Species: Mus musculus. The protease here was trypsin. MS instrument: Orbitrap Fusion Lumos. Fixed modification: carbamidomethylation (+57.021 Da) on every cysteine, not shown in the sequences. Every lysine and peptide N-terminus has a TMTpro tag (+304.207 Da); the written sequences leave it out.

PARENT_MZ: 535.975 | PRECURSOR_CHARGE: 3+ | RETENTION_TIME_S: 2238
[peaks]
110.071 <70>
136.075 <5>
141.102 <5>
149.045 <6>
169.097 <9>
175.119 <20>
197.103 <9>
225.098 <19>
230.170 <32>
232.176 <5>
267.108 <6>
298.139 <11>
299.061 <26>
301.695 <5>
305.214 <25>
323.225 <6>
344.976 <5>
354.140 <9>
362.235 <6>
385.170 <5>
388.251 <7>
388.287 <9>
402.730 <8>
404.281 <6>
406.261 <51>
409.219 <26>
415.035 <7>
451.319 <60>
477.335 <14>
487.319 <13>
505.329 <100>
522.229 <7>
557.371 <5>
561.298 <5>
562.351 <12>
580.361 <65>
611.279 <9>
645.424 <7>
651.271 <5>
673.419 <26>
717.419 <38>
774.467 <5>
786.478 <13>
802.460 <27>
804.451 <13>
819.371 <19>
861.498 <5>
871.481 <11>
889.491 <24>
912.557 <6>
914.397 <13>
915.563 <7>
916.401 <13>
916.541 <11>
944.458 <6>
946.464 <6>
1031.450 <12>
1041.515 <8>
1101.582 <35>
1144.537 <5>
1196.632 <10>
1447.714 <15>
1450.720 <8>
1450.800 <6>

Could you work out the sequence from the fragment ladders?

The 3+ precursor ion, m/z 535.975, has neutral mass 1604.903 Da.

The y-ion series, read from the C-terminus, with a start of 19.018 (water plus a proton):
y1 451.319: +432.301 = K(+304.21)
y2 580.361: +129.042 = E
y3 717.419: +137.058 = H
y4 804.451: +87.032 = S
y? 1101.582: +297.131 = an unassigned stretch
MH+ exceeds the last y ion by 504.33, corresponding to perhaps L/I + S, or T + V, after taking off the terminal +304.21 (order unknown)

Stepping through the b ions from the N-terminus, beginning from a proton (1.007):
b1 406.261: +405.254 = T with the terminal +304.21
b2 505.329: +99.068 = V
b4 673.419: +168.090 = perhaps A + P (order unknown)
b5 802.460: +129.041 = E
b6 889.491: +87.031 = S
(MH+ - H2O) less the final b ion: 698.41 = an unassigned stretch

Result: TV{168.090}ESHEK, incomplete where a mass is shown.

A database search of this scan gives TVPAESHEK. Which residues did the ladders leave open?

- PA: calculated 168.090, observed 168.090
The peptide's calculated mass is 1604.902 Da.

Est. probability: 0.99
Peak identities: Imm-H at 110.071 | int. PA-CO at 141.102 | int. PA at 169.097 | int. SH-CO at 197.103 | int. SH at 225.098 | int. HE at 267.108 | int. PAE at 298.139 | intact tag at 305.214 | int. ESH at 354.140 | int. PAES at 385.170 | y4(2+) at 402.730 | b1 at 406.261 | y1 at 451.319 | a2 at 477.335 | b2-H2O at 487.319 | b2 at 505.329 | int. PAESH at 522.229 | y2-H2O at 562.351 | y2 at 580.361 | a4 at 645.424 | int. PAESHE at 651.271 | b4 at 673.419 | y3 at 717.419 | a5 at 774.467 | b5 at 802.460 | y4 at 804.451 | a6 at 861.498 | b6-H2O at 871.481 | b6 at 889.491 | y7 at 1101.582
Probably co-isolated: RLPDAHSDYAR (3+), giving y1 at 175.119 | y3 at 409.219 | y5 at 611.279 | b4 at 786.478 | y7 at 819.371 | y9 at 1031.450 | y10 at 1144.537 | b8 at 1196.632